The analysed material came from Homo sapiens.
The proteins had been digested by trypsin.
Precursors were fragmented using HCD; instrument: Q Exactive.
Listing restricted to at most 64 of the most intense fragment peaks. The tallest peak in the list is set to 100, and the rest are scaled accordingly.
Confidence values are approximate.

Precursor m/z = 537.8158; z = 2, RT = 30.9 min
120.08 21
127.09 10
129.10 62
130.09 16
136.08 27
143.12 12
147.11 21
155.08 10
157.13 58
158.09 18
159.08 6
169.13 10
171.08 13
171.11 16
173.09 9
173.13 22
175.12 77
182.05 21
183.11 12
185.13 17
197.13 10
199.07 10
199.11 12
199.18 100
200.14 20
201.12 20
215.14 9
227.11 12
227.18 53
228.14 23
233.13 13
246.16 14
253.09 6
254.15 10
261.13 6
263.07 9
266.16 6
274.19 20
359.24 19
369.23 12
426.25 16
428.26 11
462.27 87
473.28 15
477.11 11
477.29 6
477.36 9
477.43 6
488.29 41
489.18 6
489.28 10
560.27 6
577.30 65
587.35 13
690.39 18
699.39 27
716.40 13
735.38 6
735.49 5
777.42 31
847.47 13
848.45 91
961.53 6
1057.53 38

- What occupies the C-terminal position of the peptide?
  The residue is arginine (R).

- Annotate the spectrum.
  internal-LA-CO (157.13); y1-NH3+ (158.09); internal-AS (159.08); internal-SI-CO (173.13); y1+ (175.12); internal-SI-H2O (183.11); internal-LA (185.13); a2+ (199.18); internal-SI (201.12); b2+ (227.18); y2+ (274.19); y4+ (462.27); y5-NH3+ (560.27); y5+ (577.30); y6+ (690.39); y7+ (777.42); y8+ (848.45); y9+ (961.53)

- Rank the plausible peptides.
  LLASIN[+0.9840]STVR
Estimated probability: 0.99

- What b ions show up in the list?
  b2.

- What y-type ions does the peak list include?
  y1, y2, y4, y5, y6, y7, y8 and y9.

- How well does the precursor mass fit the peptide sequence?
  The theoretical m/z is 537.8113, which gives an error of +8.3 ppm.

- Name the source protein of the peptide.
  DNA damage-binding protein 1 (DDB1, Q16531), residues 880 to 889.